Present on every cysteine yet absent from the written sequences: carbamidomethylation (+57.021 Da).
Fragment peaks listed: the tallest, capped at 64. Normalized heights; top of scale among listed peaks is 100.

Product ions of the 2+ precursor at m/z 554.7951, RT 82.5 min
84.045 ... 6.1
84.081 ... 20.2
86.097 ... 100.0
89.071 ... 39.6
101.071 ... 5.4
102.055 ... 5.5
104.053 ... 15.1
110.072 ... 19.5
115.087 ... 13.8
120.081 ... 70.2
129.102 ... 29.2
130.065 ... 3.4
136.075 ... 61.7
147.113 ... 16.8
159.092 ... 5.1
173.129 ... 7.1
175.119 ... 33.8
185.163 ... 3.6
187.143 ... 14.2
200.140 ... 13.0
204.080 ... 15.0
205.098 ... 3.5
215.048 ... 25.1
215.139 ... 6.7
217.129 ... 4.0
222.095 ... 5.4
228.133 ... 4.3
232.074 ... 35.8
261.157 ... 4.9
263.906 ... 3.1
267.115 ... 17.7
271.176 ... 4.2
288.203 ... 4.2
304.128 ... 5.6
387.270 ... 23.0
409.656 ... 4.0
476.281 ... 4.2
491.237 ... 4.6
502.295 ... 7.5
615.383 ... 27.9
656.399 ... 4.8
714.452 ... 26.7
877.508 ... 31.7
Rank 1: ACYVLDVIR (firm)
Mods: only the fixed ones
Elemental formula: C49H81N13O14S
Calculated mass: 1107.5747 Da
Explained intensity: 49%
Backbone bonds with an ion: 7 of 8
Neutral mass: 1107.576 Da
Explained peaks:
86.097,imm. L/I
136.075,imm. Y
175.119,y1
204.080,a2
232.074,b2
271.176,y2-NH3
288.203,y2
387.270,y3
502.295,y4
615.383,y5
714.452,y6
877.508,y7

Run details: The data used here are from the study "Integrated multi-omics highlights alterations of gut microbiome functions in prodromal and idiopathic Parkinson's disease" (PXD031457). Recorded for this sample: organism: human gut metagenome; material: feces. The enzyme used for digestion was trypsin. Analysis was carried out on Q Exactive HF.